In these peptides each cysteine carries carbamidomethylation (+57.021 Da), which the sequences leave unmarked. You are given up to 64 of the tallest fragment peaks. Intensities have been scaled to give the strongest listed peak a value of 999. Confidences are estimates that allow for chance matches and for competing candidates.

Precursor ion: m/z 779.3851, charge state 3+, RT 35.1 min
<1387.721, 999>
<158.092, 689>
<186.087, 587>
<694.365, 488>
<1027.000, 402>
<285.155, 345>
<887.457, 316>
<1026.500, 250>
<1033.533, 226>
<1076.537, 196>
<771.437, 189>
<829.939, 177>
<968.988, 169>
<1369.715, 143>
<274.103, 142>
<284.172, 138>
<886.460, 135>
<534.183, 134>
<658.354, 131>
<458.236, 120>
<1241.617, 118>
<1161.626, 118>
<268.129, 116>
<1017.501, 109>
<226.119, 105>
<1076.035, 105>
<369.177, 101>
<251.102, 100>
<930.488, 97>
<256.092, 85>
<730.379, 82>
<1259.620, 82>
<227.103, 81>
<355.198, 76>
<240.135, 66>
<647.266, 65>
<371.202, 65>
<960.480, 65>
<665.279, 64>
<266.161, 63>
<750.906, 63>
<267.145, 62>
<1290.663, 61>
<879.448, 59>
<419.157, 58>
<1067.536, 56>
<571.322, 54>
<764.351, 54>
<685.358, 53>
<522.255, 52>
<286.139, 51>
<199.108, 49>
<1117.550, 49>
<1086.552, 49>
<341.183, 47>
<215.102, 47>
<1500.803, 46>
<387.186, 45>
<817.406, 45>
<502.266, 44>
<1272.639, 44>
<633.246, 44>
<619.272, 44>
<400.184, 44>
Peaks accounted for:
| m/z | ion |
|---|---|
| 284.17 | y2+ +HK |
| 371.20 | y3+ +S |
| 458.24 | y4+ +S |
| 571.32 | y5+ +I |
| 658.35 | y6+ +S |
| 771.44 | y7+ +L |
| 886.46 | y8+ +D |
| 1033.53 | y9+ +F |
| 1161.63 | y10+ +K |
| 1290.66 | y11+ +E |
| 1387.72 | y12+ +P |
| 694.37 | y12++ |
| 1500.80 | y13+ +I |
| 750.91 | y13++ |
| 829.94 | y15++ +GT |
| 887.46 | y16++ +N[+0.9840] |
| 968.99 | y17++ +Y |
| 1026.50 | y18++ +D |
| 1076.04 | y19++ +V |
| 186.09 | b2+ +NA |
| 285.16 | b3+ +V |
| 400.18 | b4+ +D |
| 1027.00 | b19++ |
| 266.16 | y2-H2O+ |
| 1369.72 | y12-H2O+ |
| 685.36 | y12-H2O++ |
| 960.48 | y17-NH3++ |
| 1017.50 | y18-H2O++ |
| 267.15 | b3-H2O+ |
| 268.13 | b3-NH3+ |
| 158.09 | a2+ |
| 199.11 | PE-CO internal |
| 215.10 | VD internal |
| 227.10 | PE internal |
| 256.09 | N[+0.9840]GT-H2O internal |
| 274.10 | N[+0.9840]GT internal |
| 286.14 | AVD internal |
| 355.20 | PEK internal |
| 387.19 | N[+0.9840]GTI internal |
| 502.27 | PEKF internal |
| 730.38 | PEKFDL internal |
| 1076.54 | y19++ M+1 |
Proposed sequence: NAVDYN[+0.9840]GTIPEKFDLSISSHK
Chance of being right: 0.99
Precursor mass error: +0.1 ppm; Backbone bonds with an ion: 17 of 20; Protein match: Candidate alpha,alpha-trehalase Glycoside hydrolase family 37 (Fjoh_1262, A5FKH1); Location: 549-569; Species: Flavobacterium johnsoniae; Observed mass: 2335.133 Da; Residues the ladder does not order: N1-A2, G7-T8, H20-K21

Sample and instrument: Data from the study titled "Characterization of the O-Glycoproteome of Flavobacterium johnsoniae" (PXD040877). The sample was obtained from Flavobacterium johnsoniae UW101. Sample details: strain: UW101; extract: SDS-PAGE gel bands, trypsin digest. Cleavage enzyme: trypsin. Instrument of acquisition: Orbitrap Fusion Lumos.